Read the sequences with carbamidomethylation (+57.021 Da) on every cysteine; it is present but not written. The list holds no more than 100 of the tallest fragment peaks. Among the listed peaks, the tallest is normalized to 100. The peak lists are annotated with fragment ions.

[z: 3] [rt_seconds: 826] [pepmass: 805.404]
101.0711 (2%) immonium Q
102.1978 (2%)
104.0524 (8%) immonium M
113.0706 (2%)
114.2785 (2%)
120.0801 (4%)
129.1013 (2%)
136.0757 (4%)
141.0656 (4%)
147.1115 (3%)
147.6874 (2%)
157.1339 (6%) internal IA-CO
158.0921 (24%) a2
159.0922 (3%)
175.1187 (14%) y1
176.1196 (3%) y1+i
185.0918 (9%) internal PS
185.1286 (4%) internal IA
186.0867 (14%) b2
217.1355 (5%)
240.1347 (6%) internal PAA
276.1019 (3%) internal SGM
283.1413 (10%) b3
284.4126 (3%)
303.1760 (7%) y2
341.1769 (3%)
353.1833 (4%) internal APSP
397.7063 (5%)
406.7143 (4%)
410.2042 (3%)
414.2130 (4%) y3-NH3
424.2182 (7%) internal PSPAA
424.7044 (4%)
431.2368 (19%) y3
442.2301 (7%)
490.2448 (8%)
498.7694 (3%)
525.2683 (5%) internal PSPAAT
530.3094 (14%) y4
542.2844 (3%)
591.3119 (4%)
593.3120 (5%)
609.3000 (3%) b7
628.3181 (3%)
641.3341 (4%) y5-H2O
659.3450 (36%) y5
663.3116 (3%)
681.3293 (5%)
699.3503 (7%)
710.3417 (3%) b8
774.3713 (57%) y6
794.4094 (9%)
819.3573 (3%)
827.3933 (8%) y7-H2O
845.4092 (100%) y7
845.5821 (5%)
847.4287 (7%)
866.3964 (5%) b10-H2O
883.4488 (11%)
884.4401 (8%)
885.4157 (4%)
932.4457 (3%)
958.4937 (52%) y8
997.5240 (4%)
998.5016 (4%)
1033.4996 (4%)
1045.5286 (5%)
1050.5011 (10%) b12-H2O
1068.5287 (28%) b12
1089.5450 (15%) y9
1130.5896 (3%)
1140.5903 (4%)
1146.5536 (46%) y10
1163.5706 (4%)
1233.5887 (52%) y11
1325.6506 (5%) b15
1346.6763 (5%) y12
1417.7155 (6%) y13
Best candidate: NAPSPAATSSIAISGMIADEVQQR
Confidence: 90%
Next best: NAPSPAATSSLAISGMIADEVQQR [10%]
I/L variants: identical fragment masses.
Molecular formula: C100H168N30O37S; Calculated mass: 2413.1907 Da; Bonds covered: 17 of 23; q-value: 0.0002; Observed mass: 2413.190 Da; Order taken from the database: N1-A2, S4-A7, S9-I11

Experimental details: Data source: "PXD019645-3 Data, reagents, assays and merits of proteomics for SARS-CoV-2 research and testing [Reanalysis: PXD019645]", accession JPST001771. Recorded for this sample: material: cells. Digestion of the proteins employed trypsin. Instrument | Orbitrap Fusion Lumos.